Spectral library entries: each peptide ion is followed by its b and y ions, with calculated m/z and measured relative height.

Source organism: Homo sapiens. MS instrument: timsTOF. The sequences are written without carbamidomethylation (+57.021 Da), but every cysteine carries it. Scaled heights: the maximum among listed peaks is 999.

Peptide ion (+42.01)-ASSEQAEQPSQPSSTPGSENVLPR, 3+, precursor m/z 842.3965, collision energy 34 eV
[272.172,435] = y2
[385.256,378] = y3
[417.162,585] = b4
[484.762,999] = y9(2+)
[535.285,352] = y10(2+)
[545.220,378] = b5
[598.367,269] = y5
[616.257,502] = b6
[670.844,259] = y13(2+)
[734.873,109] = y14(2+)
[745.300,471] = b7
[826.916,435] = y16(2+)
[871.463,378] = y8
[873.358,373] = b8
[955.466,539] = y18(2+)
[968.516,150] = y9
[990.985,393] = y19(2+)
[1055.014,238] = y20(2+)
[1069.564,549] = y10
[1119.535,336] = y21(2+)
[1156.596,233] = y11
[1185.502,445] = b11
[1340.680,269] = y13

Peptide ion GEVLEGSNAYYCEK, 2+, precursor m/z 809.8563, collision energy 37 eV
[276.155,260] = y2
[286.140,959] = b3
[399.224,460] = b4
[436.186,260] = y3
[528.266,999] = b5
[585.288,312] = b6
[599.249,583] = y4
[672.320,336] = b7
[762.313,599] = y5
[786.363,268] = b8
[833.350,208] = y6
[857.400,188] = b9
[947.393,180] = y7
[1020.463,256] = b10
[1034.425,404] = y8
[1091.446,695] = y9
[1183.527,156] = b11
[1220.489,224] = y10
[1333.573,136] = y11
[1432.641,128] = y12
[1472.600,284] = b13

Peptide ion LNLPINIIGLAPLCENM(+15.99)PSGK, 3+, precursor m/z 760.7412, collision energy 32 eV
[341.218,89] = b3
[388.219,350] = y4
[438.271,264] = b4
[469.689,431] = y8(2+)
[526.231,459] = y9(2+)
[535.254,202] = y5
[551.355,350] = b5
[574.757,999] = y10(2+)
[610.276,521] = y11(2+)
[649.297,163] = y6
[665.398,284] = b6
[666.818,404] = y12(2+)
[695.329,155] = y13(2+)
[751.871,389] = y14(2+)
[778.340,218] = y7
[778.482,299] = b7
[808.413,556] = y15(2+)
[891.566,404] = b8
[938.371,288] = y8
[948.588,187] = b9
[970.503,268] = y18(2+)
[1027.045,467] = y19(2+)
[1051.455,163] = y9
[1061.672,420] = b10
[1132.709,257] = b11
[1148.507,424] = y10
[1219.545,241] = y11
[1389.650,237] = y13
[1502.734,210] = y14

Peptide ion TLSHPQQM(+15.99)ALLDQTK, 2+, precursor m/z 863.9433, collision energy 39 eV
[302.171,941] = b3
[376.219,372] = y3
[439.230,627] = b4
[604.330,999] = y5
[664.341,441] = b6
[717.414,871] = y6
[788.451,837] = y7
[792.400,511] = b7
[1010.472,593] = b9
[1063.545,360] = y9
[1123.556,709] = b10
[1236.641,546] = b11
[1288.657,801] = y11
[1479.726,534] = b13

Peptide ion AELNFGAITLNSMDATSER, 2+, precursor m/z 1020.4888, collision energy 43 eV
[391.194,652] = y3
[428.214,200] = b4
[492.241,712] = y4
[563.278,261] = y5
[575.282,417] = b5
[632.304,547] = b6
[703.341,964] = b7
[816.425,434] = b8
[896.378,573] = y8
[917.473,999] = b9
[1010.421,452] = y9
[1123.505,382] = y10
[1144.600,591] = b11
[1224.552,678] = y11
[1337.637,452] = y12
[1408.674,452] = y13
[1465.695,382] = y14

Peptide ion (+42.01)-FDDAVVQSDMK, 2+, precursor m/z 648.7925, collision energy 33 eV
[393.180,999] = y3
[420.140,774] = b3
[480.212,587] = y4
[491.177,687] = b4
[590.246,524] = b5
[608.271,562] = y5
[707.339,462] = y6
[806.408,362] = y7
[877.445,649] = y8
[992.472,400] = y9
[1107.499,575] = y10

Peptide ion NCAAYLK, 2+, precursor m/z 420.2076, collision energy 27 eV
[260.197,268] = y2
[275.081,136] = b2
[346.118,233] = b3
[417.155,188] = b4
[423.260,195] = y3
[494.297,999] = y4
[565.334,691] = y5
[693.302,255] = b6
[725.365,213] = y6

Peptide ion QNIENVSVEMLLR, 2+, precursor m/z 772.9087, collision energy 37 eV
[243.109,775] = b2
[356.193,431] = b3
[401.287,935] = y3
[485.235,519] = b4
[532.328,344] = y4
[599.278,512] = b5
[661.370,416] = y5
[698.347,631] = b6
[760.439,551] = y6
[785.379,480] = b7
[847.471,999] = y7
[884.447,464] = b8
[946.539,464] = y8
[1060.582,967] = y9
[1189.625,288] = y10
[1302.709,424] = y11

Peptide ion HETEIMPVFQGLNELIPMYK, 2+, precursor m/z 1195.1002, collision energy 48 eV
[538.269,999] = y4
[741.324,457] = b6
[937.445,746] = b8
[1177.629,963] = y10
[1625.763,470] = b14

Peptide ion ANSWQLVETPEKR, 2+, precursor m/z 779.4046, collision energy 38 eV
[273.119,922] = b3
[432.257,461] = y3
[459.199,273] = b4
[529.309,359] = y4
[587.257,401] = b5
[630.357,359] = y5
[700.341,341] = b6
[759.400,726] = y6
[799.410,359] = b7
[858.468,452] = y7
[928.452,999] = b8
[971.552,529] = y8
[1099.611,418] = y9
[1285.690,410] = y10
[1372.722,196] = y11